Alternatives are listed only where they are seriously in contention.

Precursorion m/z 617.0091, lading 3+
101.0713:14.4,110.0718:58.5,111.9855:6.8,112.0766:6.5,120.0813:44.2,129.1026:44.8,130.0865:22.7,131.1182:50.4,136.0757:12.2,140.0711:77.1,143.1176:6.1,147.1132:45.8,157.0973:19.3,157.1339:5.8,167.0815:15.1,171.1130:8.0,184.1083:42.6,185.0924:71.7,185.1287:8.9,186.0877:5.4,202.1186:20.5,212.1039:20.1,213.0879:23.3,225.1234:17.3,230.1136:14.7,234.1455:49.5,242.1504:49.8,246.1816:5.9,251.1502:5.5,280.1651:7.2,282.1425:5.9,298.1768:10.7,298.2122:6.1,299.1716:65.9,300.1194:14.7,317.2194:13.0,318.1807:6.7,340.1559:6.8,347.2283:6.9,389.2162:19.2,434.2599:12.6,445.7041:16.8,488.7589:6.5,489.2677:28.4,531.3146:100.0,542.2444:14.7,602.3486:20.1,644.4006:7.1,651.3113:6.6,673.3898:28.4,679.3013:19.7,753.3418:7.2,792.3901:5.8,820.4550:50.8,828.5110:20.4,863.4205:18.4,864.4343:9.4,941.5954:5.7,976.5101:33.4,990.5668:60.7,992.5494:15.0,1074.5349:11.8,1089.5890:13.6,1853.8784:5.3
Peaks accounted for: a1 101.0713 | immonium H 110.0718 | y1-H2O 129.1026 | y1-NH3 130.0865 | y1 147.1132 | a2 202.1186 | b2-H2O 212.1039 | b2-NH3 213.0879 | b2 230.1136 | y2 234.1455 | internal-IPS-H2O 280.1651 | internal-IPS 298.1768 | internal-LAL 298.2122 | a3 299.1716 | internal-PDS 300.1194 | y3 347.2283 | y4 434.2599 | b8-H2O^2 445.7041 | y5 531.3146 | internal-PDSLE 542.2444 | y6 644.4006 | internal-PDSLEH 679.3013 | b7-H2O 753.3418 | y8 828.5110 | y9 941.5954 | b10-H2O 1074.5349
Match: QTPDSLEHLALIPSISK
Assignment confidence: 99%
PTMs: none | Elemental formula: C82H137N21O27 | Share of listed intensity explained: 44% | Bonds covered: 9 of 16 | Source protein: M16 family peptidase (TPE_0403, S6A7Y6) | Location: 505-521 | Neutral mass: 1848.005 Da | Order taken from the database: Q1-T2, P3-H8, A10-L11

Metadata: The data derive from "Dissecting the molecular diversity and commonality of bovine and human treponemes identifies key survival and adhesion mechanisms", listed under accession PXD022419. Experimental condition: organism: Treponema pedis; material: cell pellet. Proteins were cut into peptides with trypsin. Measurements were performed with Q Exactive as the instrument.